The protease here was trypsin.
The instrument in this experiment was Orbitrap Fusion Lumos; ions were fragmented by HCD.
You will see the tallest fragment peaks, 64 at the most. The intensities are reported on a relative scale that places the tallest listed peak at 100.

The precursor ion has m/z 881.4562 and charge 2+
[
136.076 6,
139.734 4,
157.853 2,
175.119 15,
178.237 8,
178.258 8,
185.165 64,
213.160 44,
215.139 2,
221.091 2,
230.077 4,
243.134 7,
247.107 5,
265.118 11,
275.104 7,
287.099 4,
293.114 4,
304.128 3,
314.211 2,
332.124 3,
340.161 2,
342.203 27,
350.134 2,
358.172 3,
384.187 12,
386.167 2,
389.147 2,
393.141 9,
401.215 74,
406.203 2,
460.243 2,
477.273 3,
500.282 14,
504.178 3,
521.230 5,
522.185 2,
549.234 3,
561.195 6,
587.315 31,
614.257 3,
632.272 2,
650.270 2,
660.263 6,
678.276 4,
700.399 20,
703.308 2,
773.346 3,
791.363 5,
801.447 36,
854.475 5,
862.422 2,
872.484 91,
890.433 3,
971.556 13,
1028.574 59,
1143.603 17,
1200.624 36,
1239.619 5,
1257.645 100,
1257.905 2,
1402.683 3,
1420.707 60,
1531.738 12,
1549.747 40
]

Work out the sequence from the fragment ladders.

With m/z 881.4562 and charge 2+, the precursor has a neutral mass of 1760.898 Da.

y series, read from the C-terminus, starting from water plus a proton (19.018):
y1 175.119: +156.101 = R
y3 401.215: +226.096 = a gap that fits E + P (order open)
y4 500.282: +99.067 = V
y5 587.315: +87.033 = S
y6 700.399: +113.084 = L/I
y7 801.447: +101.048 = T
y8 872.484: +71.037 = A
y9 971.556: +99.072 = V
y10 1028.574: +57.018 = G
y11 1143.603: +115.029 = D
y12 1200.624: +57.021 = G
y13 1257.645: +57.021 = G
y14 1420.707: +163.062 = Y
y15 1549.747: +129.040 = E
End of the y ladder to MH+: 212.16 = a gap that fits L/I + V (order open)

b ladder, read from the N-terminal end, beginning with a proton (1.007):
b2 213.160: +212.153 = a gap that fits L/I + V (order open)
b3 342.203: +129.043 = E
b(n) 791.363: +449.160 = a gap (residues unknown)
b(n) 890.433: +99.070 = V

Together the steps give <212.153>EYGGDGVATLSV<226.096>R, with each open stretch written as its mass. L = Leu or Ile.

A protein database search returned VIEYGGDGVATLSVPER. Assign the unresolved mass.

VI weighs 212.152, for the gap of 212.153.
PE weighs 226.095, for the gap of 226.096.
Total: 1760.894 Da calculated, 1760.898 Da from the precursor.

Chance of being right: 0.99
Peak annotations:
- 175.119: y1 +R
- 401.215: y3 +PE
- 500.282: y4 +V
- 587.315: y5 +S
- 700.399: y6 +L
- 801.447: y7 +T
- 872.484: y8 +A
- 971.556: y9 +V
- 1028.574: y10 +G
- 1143.603: y11 +D
- 1200.624: y12 +G
- 1257.645: y13 +G
- 1420.707: y14 +Y
- 1549.747: y15 +E
- 213.160: b2 +VI
- 342.203: b3 +E
- 791.363: b8
- 890.433: b9 +V
- 384.187: y3-NH3
- 854.475: y8-H2O
- 477.273: y9-H2O^2
- 1531.738: y15-H2O
- 773.346: b8-H2O
- 185.165: a2
- 314.211: a3
- 215.139: internal-TL
- 221.091: internal-YG
- 230.077: internal-GGD
- 243.134: internal-IE
- 265.118: internal-EY-CO
- 275.104: internal-EY-H2O
- 287.099: internal-GGDG
- 293.114: internal-EY
- 332.124: internal-EYG-H2O
- 350.134: internal-EYG
- 393.141: internal-YGGD
- 136.076: immonium Y